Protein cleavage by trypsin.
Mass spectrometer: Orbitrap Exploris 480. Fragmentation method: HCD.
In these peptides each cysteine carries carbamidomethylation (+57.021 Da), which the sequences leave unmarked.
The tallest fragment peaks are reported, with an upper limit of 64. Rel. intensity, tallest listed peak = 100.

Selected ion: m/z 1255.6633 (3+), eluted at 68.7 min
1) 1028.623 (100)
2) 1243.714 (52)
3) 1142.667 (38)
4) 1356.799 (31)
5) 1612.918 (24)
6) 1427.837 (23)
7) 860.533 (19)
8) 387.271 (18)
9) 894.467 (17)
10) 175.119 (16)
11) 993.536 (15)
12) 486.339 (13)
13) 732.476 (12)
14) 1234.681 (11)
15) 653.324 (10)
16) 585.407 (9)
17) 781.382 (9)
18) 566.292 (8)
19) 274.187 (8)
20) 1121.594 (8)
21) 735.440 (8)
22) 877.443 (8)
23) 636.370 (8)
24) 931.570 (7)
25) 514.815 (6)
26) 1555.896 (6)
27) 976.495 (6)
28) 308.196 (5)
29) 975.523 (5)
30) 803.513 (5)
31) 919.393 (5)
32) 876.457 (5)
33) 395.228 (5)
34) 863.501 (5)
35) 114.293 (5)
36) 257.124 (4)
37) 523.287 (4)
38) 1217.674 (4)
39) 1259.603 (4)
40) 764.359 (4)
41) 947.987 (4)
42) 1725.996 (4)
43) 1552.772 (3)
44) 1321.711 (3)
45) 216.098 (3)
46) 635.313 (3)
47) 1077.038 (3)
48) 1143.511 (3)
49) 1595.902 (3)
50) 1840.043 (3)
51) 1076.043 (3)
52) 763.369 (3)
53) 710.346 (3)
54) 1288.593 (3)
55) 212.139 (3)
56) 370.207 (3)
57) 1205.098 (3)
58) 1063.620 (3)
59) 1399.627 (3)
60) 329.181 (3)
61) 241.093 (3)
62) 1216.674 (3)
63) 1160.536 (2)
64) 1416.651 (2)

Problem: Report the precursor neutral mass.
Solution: Multiplying (m/z − 1.00728) by 3 gives a neutral mass of 3763.968 Da.

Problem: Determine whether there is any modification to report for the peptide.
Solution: No modification to report.

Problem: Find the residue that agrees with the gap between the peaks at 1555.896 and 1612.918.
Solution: The residue matching the gap of 57.022 is glycine (G), residue mass 57.021.

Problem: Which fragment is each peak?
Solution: 175.119 = y1; 274.187 = y2; 387.271 = y3; 486.339 = y4; 585.407 = y5; 732.476 = y6; 803.513 = y7; 860.533 = y8; 931.570 = y9; 1028.623 = y10; 514.815 = y10++; 1142.667 = y11; 1243.714 = y12; 1356.799 = y13; 1427.837 = y14; 1555.896 = y15; 1612.918 = y16; 1725.996 = y17; 863.501 = y17++; 1840.043 = y18; 566.292 = b6; 653.324 = b7; 710.346 = b8; 781.382 = b9; 894.467 = b10; 993.536 = b11; 1121.594 = b12; 1234.681 = b13; 1321.711 = b14; 1552.772 = b16; 1595.902 = y16-NH3; 241.093 = b3-H2O; 635.313 = b7-H2O; 763.369 = b9-H2O; 764.359 = b9-NH3; 876.457 = b10-H2O; 877.443 = b10-NH3; 975.523 = b11-H2O; 1216.674 = b13-H2O; 216.098 = SQ internal; 257.124 = GQA internal; 308.196 = PPL internal; 329.181 = QLS internal; 370.207 = LGQA internal; 395.228 = SPPL internal; 523.287 = PPLSGA internal

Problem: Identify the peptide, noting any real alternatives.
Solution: GNSPPLSGAIVQLSCAGSQTNLGQALTNPAGAFVVLVR, 99%

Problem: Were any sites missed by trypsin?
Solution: Zero missed sites.

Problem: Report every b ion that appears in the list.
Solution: b6, b7, b8, b9, b10, b11, b12, b13, b14 and b16.

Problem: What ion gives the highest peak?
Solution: The ion at m/z 1028.623 is y10, corresponding to the last 10 residues (PAGAFVVLVR), charge 1+.

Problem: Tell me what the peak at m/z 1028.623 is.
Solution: The m/z 1028.623 peak is y10, meaning the last 10 residues (PAGAFVVLVR), charge 1+.